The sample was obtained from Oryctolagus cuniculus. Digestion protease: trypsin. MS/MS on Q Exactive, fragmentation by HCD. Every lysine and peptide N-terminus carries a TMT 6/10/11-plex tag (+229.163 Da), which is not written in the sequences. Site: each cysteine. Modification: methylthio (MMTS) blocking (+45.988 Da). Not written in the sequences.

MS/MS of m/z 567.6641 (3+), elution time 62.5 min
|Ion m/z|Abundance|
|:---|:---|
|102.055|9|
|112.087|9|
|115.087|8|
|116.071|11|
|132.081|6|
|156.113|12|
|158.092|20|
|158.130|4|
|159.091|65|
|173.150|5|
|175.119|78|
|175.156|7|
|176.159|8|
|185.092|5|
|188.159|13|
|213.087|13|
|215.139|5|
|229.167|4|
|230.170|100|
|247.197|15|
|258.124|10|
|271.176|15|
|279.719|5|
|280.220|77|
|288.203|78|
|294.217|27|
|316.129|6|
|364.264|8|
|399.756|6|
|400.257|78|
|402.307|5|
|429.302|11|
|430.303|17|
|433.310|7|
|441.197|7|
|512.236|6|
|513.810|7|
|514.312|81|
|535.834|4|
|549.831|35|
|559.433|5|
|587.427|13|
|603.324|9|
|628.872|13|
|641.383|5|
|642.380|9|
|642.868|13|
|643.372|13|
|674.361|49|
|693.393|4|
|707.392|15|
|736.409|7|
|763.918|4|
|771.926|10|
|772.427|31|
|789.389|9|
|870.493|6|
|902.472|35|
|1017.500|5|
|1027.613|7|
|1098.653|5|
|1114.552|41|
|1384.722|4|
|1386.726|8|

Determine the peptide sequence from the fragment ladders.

For the precursor at m/z 567.6641 in charge state 3+, the neutral mass is 1699.970 Da.

The y series is read from the C-terminus and starts from water plus a proton (19.018):
y1 175.119: +156.101 = R
y2 288.203: +113.084 = L/I
y4 603.324: +315.121 = maybe E + W; order not shown
y5 674.361: +71.037 = A
y6 789.389: +115.028 = D
y7 902.472: +113.083 = L/I
y8 1017.500: +115.028 = D
y9 1114.552: +97.052 = P
What is left from the last y ion to MH+: 586.43 = K(+229.16) with the terminal +229.16

b ions: N-terminus first, starting mass one proton (1.007):
b1 587.427: +586.420 = K(+229.16) with the terminal +229.16
b? 1027.613: +440.186 = a gap, left open
b? 1098.653: +71.040 = A

From these steps alone: KPDLDA<315.121>LR. Each L may be isoleucine.

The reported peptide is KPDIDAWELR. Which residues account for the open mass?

WE accounts for the 315.121 gap (calc. 315.122).
The peptide's calculated mass is 1699.966 Da.

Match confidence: 99%
Peak annotations: 102.06 imm E; 112.09 imm R-NH3; 158.09 y1-NH3; 159.09 imm W; 175.12 y1; 185.09 internal-PD-CO; 213.09 internal-PD; 230.17 cleaved tag; 258.12 internal-AW; 271.18 y2-NH3; 288.20 y2; 294.22 b1^2+; 316.13 internal-WE; 400.26 b3^2+; 441.20 internal-PDID; 512.24 internal-PDIDA; 514.31 b5^2+; 549.83 b6^2+; 559.43 a1; 587.43 b1; 603.32 y4; 642.87 b7^2+; 643.37 b7^2+ M+1; 674.36 y5; 707.39 b8^2+; 789.39 y6; 902.47 y7; 1017.50 y8; 1027.61 b5; 1098.65 b6; 1114.55 y9